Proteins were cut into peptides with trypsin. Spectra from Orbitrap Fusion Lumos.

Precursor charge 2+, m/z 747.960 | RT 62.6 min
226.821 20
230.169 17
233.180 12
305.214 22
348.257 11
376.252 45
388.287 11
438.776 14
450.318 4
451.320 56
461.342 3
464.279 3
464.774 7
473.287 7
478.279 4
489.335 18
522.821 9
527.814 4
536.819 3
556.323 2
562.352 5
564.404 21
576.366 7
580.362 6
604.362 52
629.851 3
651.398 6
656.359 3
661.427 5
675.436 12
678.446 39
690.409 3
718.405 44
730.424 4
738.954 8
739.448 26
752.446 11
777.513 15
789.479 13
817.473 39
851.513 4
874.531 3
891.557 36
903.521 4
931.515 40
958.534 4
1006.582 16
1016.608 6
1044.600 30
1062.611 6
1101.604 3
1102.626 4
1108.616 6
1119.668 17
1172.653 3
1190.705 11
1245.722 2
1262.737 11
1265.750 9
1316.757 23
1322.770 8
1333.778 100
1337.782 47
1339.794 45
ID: [+304.2071]-ALDNVNLK[+304.2071]
Probability correct: 50%
Competing matches: [+304.2071]-ALDNVNIK[+304.2071] - 50%
Annotation, taking the likeliest candidate:
* 305.214 = cleaved tag
* 348.257 = a1+
* 376.252 = b1+
* 451.320 = y1+
* 461.342 = a2+
* 489.335 = b2+
* 564.404 = y2+
* 576.366 = a3+
* 604.362 = b3+
* 678.446 = y3+
* 690.409 = a4+
* 718.405 = b4+
* 738.954 = prec-H2O++
* 739.448 = prec-NH3++
* 777.513 = y4+
* 789.479 = a5+
* 817.473 = b5+
* 874.531 = y5-NH3+
* 891.557 = y5+
* 903.521 = a6+
* 931.515 = b6+
* 1006.582 = y6+
* 1016.608 = a7+
* 1044.600 = b7+
* 1119.668 = y7+